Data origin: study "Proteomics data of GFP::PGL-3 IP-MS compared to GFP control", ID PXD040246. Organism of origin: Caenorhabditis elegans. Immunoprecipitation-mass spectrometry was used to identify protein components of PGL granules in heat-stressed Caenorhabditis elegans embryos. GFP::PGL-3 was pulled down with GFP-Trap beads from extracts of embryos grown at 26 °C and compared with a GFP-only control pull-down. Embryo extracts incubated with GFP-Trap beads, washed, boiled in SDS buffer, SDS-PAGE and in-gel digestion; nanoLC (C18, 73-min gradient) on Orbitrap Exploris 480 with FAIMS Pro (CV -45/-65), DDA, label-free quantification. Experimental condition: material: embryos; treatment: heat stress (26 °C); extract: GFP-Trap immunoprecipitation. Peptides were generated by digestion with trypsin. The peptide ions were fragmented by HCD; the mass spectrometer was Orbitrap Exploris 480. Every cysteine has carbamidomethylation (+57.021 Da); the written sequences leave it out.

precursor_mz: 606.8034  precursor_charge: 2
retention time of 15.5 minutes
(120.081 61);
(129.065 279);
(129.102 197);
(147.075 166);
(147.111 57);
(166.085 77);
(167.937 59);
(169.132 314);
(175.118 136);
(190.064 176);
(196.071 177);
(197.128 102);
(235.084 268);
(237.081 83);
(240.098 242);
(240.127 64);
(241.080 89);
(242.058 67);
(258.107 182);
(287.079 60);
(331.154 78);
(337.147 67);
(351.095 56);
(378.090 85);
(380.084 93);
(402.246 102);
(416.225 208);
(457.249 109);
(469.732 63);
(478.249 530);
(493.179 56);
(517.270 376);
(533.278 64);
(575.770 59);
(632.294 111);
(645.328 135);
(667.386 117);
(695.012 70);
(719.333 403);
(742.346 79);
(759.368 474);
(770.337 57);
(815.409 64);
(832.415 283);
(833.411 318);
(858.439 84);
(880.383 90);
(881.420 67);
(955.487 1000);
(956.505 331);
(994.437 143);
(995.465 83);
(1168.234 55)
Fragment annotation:
m/z 169.132: int PV-28
m/z 175.118: y1
m/z 197.128: int PV
m/z 240.098: b2-18
m/z 241.080: b2-17
m/z 258.107: b2
m/z 337.147: b3-18
m/z 402.246: y3
m/z 469.732: y8-17^2+
m/z 478.249: y8^2+
m/z 517.270: y4
m/z 533.278: y9-18^2+
m/z 645.328: y5
m/z 742.346: y6-17
m/z 759.368: y6
m/z 858.439: y7
m/z 955.487: y8
Rank 1: EQPVNQDNLR
Reliability: 99%
PTMs: none; Calculated monoisotopic mass: 1211.5895 Da; Error: +2.3 ppm; Backbone bonds with an ion: 7 of 9; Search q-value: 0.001; Protein match: CRAL-TRIO domain-containing protein (unc-73, O61528); Protein positions: 44-53; Neutral mass: 1211.592 Da; Residues the ladder does not order: E1-Q2, N8-L9